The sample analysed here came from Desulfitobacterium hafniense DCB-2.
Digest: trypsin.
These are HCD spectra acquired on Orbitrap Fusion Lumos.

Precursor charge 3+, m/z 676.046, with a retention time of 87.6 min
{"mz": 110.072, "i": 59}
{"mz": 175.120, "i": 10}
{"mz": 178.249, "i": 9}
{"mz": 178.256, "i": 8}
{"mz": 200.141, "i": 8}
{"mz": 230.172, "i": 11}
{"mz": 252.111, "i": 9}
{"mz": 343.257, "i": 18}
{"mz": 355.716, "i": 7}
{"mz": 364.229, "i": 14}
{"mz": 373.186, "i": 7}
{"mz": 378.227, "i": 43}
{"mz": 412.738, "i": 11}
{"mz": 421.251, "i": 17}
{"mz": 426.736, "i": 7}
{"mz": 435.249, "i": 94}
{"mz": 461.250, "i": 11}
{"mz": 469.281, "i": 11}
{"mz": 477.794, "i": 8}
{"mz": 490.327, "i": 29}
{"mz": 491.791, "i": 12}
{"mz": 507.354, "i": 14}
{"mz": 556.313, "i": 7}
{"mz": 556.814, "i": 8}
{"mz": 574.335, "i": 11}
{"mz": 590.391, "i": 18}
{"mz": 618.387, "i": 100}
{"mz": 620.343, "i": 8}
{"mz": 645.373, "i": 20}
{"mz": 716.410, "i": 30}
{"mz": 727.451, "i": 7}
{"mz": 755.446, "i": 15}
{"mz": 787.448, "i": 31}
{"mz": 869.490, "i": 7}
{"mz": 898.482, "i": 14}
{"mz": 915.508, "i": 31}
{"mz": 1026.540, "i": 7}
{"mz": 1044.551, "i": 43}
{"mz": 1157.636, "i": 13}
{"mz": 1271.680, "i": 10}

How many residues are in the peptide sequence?
Residue count: 16.

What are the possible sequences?
  [+229.1629]-IFQHNIEQAAALANTR: very high, 99%

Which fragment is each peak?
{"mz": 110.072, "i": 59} H immonium
{"mz": 175.120, "i": 10} y1
{"mz": 178.249, "i": 9} unassigned
{"mz": 178.256, "i": 8} unassigned
{"mz": 200.141, "i": 8} unassigned
{"mz": 230.172, "i": 11} cleaved tag
{"mz": 252.111, "i": 9} int(HN)
{"mz": 343.257, "i": 18} b1
{"mz": 355.716, "i": 7} unassigned
{"mz": 364.229, "i": 14} unassigned
{"mz": 373.186, "i": 7} y3-NH3
{"mz": 378.227, "i": 43} b4(2+)
{"mz": 412.738, "i": 11} unassigned
{"mz": 421.251, "i": 17} unassigned
{"mz": 426.736, "i": 7} b5-NH3(2+)
{"mz": 435.249, "i": 94} b5(2+)
{"mz": 461.250, "i": 11} y4
{"mz": 469.281, "i": 11} unassigned
{"mz": 477.794, "i": 8} unassigned
{"mz": 490.327, "i": 29} b2
{"mz": 491.791, "i": 12} b6(2+)
{"mz": 507.354, "i": 14} unassigned
{"mz": 556.313, "i": 7} b7(2+)
{"mz": 556.814, "i": 8} b7(2+)+i
{"mz": 574.335, "i": 11} y5
{"mz": 590.391, "i": 18} a3
{"mz": 618.387, "i": 100} b3
{"mz": 620.343, "i": 8} b8(2+)
{"mz": 645.373, "i": 20} y6
{"mz": 716.410, "i": 30} y7
{"mz": 727.451, "i": 7} a4
{"mz": 755.446, "i": 15} b4
{"mz": 787.448, "i": 31} y8
{"mz": 869.490, "i": 7} b5
{"mz": 898.482, "i": 14} y9-NH3
{"mz": 915.508, "i": 31} y9
{"mz": 1026.540, "i": 7} y10-H2O
{"mz": 1044.551, "i": 43} y10
{"mz": 1157.636, "i": 13} y11
{"mz": 1271.680, "i": 10} y12

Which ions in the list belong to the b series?
b1, b2, b3, b4, b5, b6, b7 and b8.

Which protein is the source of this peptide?
Zinc finger SWIM domain protein (Dhaf_2005, B8FRC7), residues 503 to 518.